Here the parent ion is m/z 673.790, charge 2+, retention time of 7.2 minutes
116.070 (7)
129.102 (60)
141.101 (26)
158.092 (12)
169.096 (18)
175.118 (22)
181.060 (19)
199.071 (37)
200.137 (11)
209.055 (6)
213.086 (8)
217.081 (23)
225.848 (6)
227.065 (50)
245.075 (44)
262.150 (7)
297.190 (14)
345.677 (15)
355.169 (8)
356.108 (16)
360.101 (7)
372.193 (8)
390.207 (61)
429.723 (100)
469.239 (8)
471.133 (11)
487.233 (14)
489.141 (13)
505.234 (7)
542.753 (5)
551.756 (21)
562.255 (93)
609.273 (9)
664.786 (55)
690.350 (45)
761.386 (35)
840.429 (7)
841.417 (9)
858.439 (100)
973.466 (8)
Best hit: EDEDPAKGDQSR
Confidence: near certain
Modifications: none; Chemical formula: C52H83N17O25; Theoretical neutral mass: 1345.5746 Da; Bonds covered: 11 of 11; Protein: SWI/SNF complex subunit SMARCC1 (SMARCC1, Q92922); Protein positions: 422-433; Species: Homo sapiens; Residues whose order the peaks leave open: none
Peak annotations:
429.723	y8^2
858.439	y8
562.255	y5
390.207	y3
664.786	prec-H2O^2
227.065	b2-H2O
690.350	y6
245.075	b2
761.386	y7
141.101	internal-PA-CO
217.081	a2
175.118	y1
551.756	y10^2
169.096	internal-PA
356.108	b3-H2O
345.677	y6^2
487.233	y9^2
297.190	internal-PAK
489.141	b4
158.092	y1-NH3
200.137	internal-AK
471.133	b4-H2O
841.417	y8-NH3
609.273	y11^2
973.466	y9
469.239	internal-PAKGD
213.086	internal-DP
372.193	y3-H2O
505.234	y4
262.150	y2
840.429	y8-H2O
360.101	internal-DED
542.753	y10-H2O^2

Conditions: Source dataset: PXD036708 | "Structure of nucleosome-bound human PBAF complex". Source species: Homo sapiens. Sample conditions: strain: Expi293F; material: purified recombinant PBAF complex bound to acetylated nucleosome; treatment: DSS cross-linking with ADP-BeF3. Enzymatic digestion was performed using trypsin. Fragmentation by HCD; spectra measured on Q Exactive.